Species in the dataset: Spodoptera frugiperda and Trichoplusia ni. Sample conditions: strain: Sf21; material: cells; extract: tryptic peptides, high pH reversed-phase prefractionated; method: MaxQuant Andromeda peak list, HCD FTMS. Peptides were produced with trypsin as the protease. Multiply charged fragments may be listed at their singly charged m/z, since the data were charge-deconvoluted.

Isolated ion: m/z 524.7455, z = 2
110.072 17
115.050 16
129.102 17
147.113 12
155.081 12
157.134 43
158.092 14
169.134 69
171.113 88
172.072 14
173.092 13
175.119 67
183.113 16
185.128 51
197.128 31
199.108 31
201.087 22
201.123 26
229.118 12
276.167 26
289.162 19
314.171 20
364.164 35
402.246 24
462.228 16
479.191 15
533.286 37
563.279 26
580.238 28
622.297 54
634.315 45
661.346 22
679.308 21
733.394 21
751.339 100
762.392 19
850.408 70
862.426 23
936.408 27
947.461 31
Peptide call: GGGDTQMLNR
Estimated confidence: very strong, 99%
Modified residues: none; Monoisotopic mass: 1047.4767 Da; Error: -0.3 ppm; Matched intensity: 19%; Cleavages seen: 8 of 9; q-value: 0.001; Measured neutral mass: 1047.476 Da
Peaks accounted for: 115.050 -> b2; 158.092 -> y1-NH3; 172.072 -> b3; 175.119 -> y1; 289.162 -> y2; 402.246 -> y3; 533.286 -> y4; 661.346 -> y5; 762.392 -> y6